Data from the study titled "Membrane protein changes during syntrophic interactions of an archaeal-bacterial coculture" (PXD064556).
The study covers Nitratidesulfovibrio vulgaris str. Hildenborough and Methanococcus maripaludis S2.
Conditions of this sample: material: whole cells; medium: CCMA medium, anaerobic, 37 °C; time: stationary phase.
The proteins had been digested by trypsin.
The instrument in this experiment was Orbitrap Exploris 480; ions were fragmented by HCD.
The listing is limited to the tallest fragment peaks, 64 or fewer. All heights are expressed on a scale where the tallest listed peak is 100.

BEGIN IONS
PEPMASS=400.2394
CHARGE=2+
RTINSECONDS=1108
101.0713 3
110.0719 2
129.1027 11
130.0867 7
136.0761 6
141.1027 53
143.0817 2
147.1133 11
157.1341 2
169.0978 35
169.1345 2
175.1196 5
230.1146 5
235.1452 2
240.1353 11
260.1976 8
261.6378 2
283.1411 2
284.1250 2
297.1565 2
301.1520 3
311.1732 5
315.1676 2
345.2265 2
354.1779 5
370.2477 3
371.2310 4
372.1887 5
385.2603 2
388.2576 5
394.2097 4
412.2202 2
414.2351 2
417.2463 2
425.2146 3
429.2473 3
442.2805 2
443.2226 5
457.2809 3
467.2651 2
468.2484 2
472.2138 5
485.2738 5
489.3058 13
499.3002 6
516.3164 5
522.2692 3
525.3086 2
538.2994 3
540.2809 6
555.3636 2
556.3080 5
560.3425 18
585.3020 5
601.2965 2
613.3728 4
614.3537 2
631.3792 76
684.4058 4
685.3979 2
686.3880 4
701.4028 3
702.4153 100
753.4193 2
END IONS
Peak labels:
m/z 101.0713: Imm-Q
m/z 129.1027: y1-18
m/z 130.0867: y1-17
m/z 141.1027: a2
m/z 143.0817: int AA
m/z 147.1133: y1
m/z 169.0978: b2
m/z 230.1146: int TQ
m/z 240.1353: b3
m/z 260.1976: y2
m/z 283.1411: int ATQ-18
m/z 301.1520: int ATQ
m/z 311.1732: b4
m/z 315.1676: int AAAT
m/z 370.2477: y3-18
m/z 371.2310: y3-17
m/z 372.1887: int AATQ
m/z 388.2576: y3
m/z 394.2097: b5-18
m/z 412.2202: b5
m/z 414.2351: int ATQL
m/z 489.3058: y4
m/z 522.2692: b6-18
m/z 540.2809: b6
m/z 560.3425: y5
m/z 613.3728: y6-18
m/z 614.3537: y6-17
m/z 631.3792: y6
m/z 684.4058: y7-18
m/z 702.4153: y7
Peptide candidates:
1. PAAATQLK 99%
Elemental formula: C35H62N10O11 | Precursor error: +5.4 ppm | Intensity explained: 79% | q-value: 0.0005 | Protein's organism: Methanococcus maripaludis | Neutral mass: 798.464 Da | Cleavage: one end was not made by the enzyme | Order not fixed by the main ion series: none